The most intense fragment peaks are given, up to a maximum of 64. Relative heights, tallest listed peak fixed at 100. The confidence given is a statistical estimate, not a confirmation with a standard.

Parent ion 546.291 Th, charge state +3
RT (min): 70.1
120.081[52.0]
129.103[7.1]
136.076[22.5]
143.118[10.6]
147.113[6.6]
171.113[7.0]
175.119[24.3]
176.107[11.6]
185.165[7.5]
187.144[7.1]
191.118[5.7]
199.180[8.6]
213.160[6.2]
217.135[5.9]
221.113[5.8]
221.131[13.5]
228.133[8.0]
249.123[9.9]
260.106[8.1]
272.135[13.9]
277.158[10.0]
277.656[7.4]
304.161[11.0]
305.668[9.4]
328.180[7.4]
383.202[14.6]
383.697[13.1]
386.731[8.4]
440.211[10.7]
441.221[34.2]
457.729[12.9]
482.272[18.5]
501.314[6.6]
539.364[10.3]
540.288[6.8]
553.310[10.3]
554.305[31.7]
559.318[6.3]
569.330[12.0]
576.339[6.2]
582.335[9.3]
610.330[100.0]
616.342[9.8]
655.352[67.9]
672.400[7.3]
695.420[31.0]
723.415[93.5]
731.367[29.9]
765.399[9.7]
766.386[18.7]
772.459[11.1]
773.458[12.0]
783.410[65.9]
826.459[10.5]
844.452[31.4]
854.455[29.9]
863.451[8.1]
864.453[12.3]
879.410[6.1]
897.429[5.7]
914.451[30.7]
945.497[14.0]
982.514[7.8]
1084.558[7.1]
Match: RDPIAGLMQTIHER - almost certain
Modified residues: none | Share of listed intensity explained: 67% | Backbone bonds with an ion: 11 of 13 | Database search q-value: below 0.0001 | Neutral mass: 1635.851 Da | Residues the ladder does not order: R1-D2, P3-I4
Matched peaks:
* 143.12 = internal GL-CO
* 171.11 = internal GL
* 175.12 = y(1)
* 221.11 = y(3)(2+)
* 260.11 = internal MQ
* 272.14 = b(2)
* 277.16 = b(5)(2+)
* 277.66 = y(4)(2+)
* 304.16 = y(2)
* 305.67 = b(6)(2+)
* 328.18 = y(5)(2+)
* 383.20 = y(6)-H2O(2+)
* 383.70 = y(6)-NH3(2+)
* 441.22 = y(3)
* 457.73 = y(7)(2+)
* 482.27 = b(4)
* 540.29 = precursor-H2O(3+)
* 553.31 = b(5)
* 554.31 = y(4)
* 582.34 = a(6)
* 610.33 = b(6)
* 655.35 = y(5)
* 695.42 = a(7)
* 723.42 = b(7)
* 765.40 = y(6)-H2O
* 766.39 = y(6)-NH3
* 783.41 = y(6)
* 826.46 = a(8)
* 854.46 = b(8)
* 897.43 = y(7)-NH3
* 914.45 = y(7)
* 982.51 = b(9)
* 1084.56 = y(9)

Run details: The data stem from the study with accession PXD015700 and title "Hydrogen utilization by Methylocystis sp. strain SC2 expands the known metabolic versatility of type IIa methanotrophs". Sample from Methylocystis hydrogenophila. Conditions of this sample: strain: SC2; material: cells. The peptides result from digestion with trypsin. Source instrument: Q Exactive.